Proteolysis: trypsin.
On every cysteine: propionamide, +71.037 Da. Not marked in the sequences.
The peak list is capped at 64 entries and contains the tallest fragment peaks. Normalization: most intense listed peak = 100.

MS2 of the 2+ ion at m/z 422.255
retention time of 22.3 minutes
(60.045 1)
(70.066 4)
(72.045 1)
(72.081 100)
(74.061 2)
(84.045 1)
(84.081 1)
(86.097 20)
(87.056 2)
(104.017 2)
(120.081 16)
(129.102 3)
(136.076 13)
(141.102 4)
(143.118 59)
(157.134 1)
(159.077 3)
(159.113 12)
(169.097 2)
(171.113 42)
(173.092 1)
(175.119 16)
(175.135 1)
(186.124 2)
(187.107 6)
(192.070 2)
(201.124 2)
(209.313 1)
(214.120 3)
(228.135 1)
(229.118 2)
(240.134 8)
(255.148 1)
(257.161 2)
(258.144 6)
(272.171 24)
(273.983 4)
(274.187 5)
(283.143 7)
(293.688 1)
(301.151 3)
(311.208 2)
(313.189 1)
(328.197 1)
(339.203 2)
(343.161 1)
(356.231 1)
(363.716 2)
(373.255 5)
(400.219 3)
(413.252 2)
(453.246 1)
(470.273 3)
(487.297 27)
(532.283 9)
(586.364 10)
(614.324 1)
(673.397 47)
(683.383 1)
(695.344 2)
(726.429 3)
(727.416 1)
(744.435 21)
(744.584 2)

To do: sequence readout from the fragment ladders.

Precursor m/z 422.255 at 2+ works out to 842.495 Da neutral mass.

Take water plus a proton (19.018) as the start and read the y series from the C-terminus:
y1 175.119: +156.101 = R
y2 274.187: +99.068 = V
y3 373.255: +99.068 = V
y4 487.297: +114.042 = N
y5 586.364: +99.067 = V
y6 673.397: +87.033 = S
y7 744.435: +71.038 = A
From the last y ion up to MH+: 99.07 = V

b series (read from the N-terminus; start 1.007, a proton):
b2 171.113: +170.106 = a gap that may be A + V, or G + L/I (this step gives no order)
b3 258.144: +87.031 = S

Peptide matched to the spectrum: VASVNVVR, computed mass 842.497 Da.

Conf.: 99%
Annotated peaks:
- 72.081: immonium V
- 143.118: a2+
- 673.397: y6+
- 171.113: b2+
- 487.297: y4+
- 744.435: y7+
- 175.119: y1+
- 159.113: SV-CO internal
- 586.364: y5+
- 240.134: b3-H2O+
- 258.144: b3+
- 187.107: SV internal
- 274.187: y2+
- 373.255: y3+
- 301.151: SVN internal
- 159.077: AS internal
- 470.273: y4-NH3+
- 214.120: VN internal
- 400.219: SVNV internal
- 726.429: y7-H2O+
- 169.097: SV-H2O internal
- 363.716: y7-H2O++
- 257.161: y2-NH3+
- 186.124: VN-CO internal
- 339.203: b4-H2O+
- 87.056: immonium N
- 413.252: precursor-H2O++
- 328.197: y6-H2O++
- 60.045: immonium S
- 293.688: y5++
- 313.189: VNV internal
- 356.231: y3-NH3+
- 453.246: b5-H2O+